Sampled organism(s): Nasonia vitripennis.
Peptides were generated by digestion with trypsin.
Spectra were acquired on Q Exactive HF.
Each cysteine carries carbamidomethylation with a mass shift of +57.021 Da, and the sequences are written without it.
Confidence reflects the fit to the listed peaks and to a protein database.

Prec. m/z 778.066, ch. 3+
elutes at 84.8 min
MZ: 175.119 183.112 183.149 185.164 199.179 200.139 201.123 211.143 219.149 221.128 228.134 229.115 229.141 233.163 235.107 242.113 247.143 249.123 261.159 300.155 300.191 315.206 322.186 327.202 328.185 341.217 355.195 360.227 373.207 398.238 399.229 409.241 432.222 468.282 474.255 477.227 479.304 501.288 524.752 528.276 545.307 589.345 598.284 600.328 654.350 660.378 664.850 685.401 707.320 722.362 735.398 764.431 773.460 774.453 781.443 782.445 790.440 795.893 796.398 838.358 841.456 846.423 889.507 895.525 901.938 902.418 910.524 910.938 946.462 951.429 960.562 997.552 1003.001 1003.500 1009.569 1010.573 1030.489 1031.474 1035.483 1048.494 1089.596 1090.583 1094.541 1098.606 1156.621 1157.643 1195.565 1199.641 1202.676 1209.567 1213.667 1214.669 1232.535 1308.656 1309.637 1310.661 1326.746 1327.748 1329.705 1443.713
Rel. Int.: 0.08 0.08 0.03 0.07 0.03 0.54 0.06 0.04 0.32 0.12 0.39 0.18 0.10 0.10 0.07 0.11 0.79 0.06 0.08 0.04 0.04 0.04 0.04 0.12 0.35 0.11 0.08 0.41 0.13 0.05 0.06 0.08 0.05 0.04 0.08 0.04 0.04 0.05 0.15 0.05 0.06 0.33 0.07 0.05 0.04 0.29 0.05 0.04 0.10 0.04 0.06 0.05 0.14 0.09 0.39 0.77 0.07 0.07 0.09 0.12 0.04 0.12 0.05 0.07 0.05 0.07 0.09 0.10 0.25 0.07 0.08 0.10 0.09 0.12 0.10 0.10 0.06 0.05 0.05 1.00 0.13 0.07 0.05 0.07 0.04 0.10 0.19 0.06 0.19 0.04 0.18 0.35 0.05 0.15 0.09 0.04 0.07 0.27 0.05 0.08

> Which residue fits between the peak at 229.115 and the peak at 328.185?
The observed gap, 99.070, agrees with the residue mass of valine (V), 99.068.

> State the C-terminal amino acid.
R = arginine.

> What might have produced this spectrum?
LDVIAETFDETTSHIAPGIFR, near certain

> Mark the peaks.
175.119 y1+ +R; 322.186 y2+ +F; 589.345 y5+ +PGI; 660.378 y6+ +A; 773.460 y7+ +I; 910.524 y8+ +H; 997.552 y9+ +S; 1098.606 y10+ +T; 1199.641 y11+ +T; 600.328 y11++; 664.850 y12++ +E; 1443.713 y13+ +D; 722.362 y13++; 795.893 y14++ +F; 846.423 y15++ +T; 910.938 y16++ +E; 946.462 y17++ +A; 1003.001 y18++ +I; 229.115 b2+ +LD; 328.185 b3+ +V; 1310.661 y12-H2O+; 901.938 y16-H2O++; 902.418 y16-NH3++; 201.123 a2+; 300.191 a3+; 796.398 y14++ isotope; 1003.500 y18++ isotope
Likely interfering peptide: NILGFNIPPLTPEK [z=2] - 228.134 b2+; 341.217 b3+; 373.207 y3+; 398.238 b4+; 474.255 y4+; 545.307 b5+; 781.443 y7+